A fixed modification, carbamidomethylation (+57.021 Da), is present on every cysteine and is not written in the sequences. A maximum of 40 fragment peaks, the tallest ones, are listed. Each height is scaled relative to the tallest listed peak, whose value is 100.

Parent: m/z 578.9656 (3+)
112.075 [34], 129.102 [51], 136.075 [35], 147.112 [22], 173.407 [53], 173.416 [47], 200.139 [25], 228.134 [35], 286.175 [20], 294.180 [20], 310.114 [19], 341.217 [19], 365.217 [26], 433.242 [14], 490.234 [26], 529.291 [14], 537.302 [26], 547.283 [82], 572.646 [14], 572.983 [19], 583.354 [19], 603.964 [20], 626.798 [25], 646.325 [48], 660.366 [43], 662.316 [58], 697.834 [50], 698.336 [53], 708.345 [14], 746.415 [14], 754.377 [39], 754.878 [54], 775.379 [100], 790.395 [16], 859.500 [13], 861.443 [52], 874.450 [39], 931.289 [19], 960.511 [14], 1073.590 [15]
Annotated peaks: {"y(4)": 490.23, "y(5)": 646.33, "b(2)": 200.14, "b(7)": 583.35, "b(8)": 746.42, "b(9)": 861.44, "b(10)": 960.51, "immonium Y": 136.08}
Top hit: KALAAAGYDVEK[+27.9949]NNSR, probability 40%
Measured neutral mass: 1733.875 Da

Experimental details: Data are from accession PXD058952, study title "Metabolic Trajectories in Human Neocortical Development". Biological source: Homo sapiens. The proteins underwent trypsin digestion. For these measurements the instrument was Orbitrap Fusion and fragmentation was done by HCD.